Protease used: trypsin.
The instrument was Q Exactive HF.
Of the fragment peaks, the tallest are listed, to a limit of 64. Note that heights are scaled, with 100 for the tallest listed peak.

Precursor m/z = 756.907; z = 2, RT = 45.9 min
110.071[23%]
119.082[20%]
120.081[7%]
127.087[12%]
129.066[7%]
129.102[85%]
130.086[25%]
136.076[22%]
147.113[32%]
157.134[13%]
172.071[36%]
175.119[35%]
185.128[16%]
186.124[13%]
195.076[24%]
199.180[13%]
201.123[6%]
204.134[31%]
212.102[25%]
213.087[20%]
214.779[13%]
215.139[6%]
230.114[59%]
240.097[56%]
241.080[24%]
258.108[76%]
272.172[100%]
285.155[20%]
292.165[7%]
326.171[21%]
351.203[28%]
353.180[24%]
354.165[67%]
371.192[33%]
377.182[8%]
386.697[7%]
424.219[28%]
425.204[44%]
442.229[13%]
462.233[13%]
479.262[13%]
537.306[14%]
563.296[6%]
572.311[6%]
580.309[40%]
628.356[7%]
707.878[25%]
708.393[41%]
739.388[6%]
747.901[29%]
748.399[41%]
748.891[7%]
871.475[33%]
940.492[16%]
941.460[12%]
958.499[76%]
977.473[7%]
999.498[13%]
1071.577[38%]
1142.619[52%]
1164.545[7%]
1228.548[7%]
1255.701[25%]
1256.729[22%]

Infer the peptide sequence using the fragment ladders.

In neutral form, the 2+ precursor at m/z 756.907 has a mass of 1511.799 Da.

y ladder, read from the C-terminal end, beginning with water plus a proton (19.018):
y1 147.113: +128.095 = K
y2 204.134: +57.021 = G
y3 351.203: +147.069 = F
y4 479.262: +128.059 = Q
y5 580.309: +101.047 = T
y7 871.475: +291.166 = perhaps K + Y (order unknown)
y8 958.499: +87.024 = S
y9 1071.577: +113.078 = L/I
y10 1142.619: +71.042 = A
y11 1255.701: +113.082 = L/I
From the final y ion to the whole peptide (MH+): 257.11 = perhaps A + W, or E + Q (order unknown)

With a proton (1.007) as the starting point, the b ladder from the N-terminus reads:
b2 258.108: +257.101 = perhaps A + W, or C(+57.02) + P, or E + Q (order unknown)
b3 371.192: +113.084 = L/I
b4 442.229: +71.037 = A

The steps fix {257.101}LALS{291.166}TQFGK, where a mass stands for residues that they leave open. L = Leu or Ile.

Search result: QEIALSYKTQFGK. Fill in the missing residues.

- QE: calculated 257.101, observed 257.101
- YK: calculated 291.158, observed 291.166
Total: 1511.798 Da calculated, 1511.799 Da from the precursor.

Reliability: 99%
Explained peaks:
y1-H2O	129.10
b2	258.11
y8	958.50
b3-NH3	354.17
a2	230.11
b2-H2O	240.10
y10	1142.62
b4-NH3	425.20
p-NH3++	748.40
y5	580.31
y9	1071.58
y7	871.48
b3	371.19
y1	147.11
y2	204.13
p-H2O++	747.90
b4-H2O	424.22
y3	351.20
y11	1255.70
y1-NH3	130.09
b2-NH3	241.08
b3-H2O	353.18
imm. Y	136.08
internal IA	185.13
y8-H2O	940.49
b5-H2O	537.31
b4	442.23
y4	479.26
internal IA-CO	157.13
y2-H2O	186.12
y4-NH3	462.23
internal TQF	377.18
internal YK	292.17
imm. F	120.08
y11++	628.36
internal LS	201.12
y10-NH3++	563.30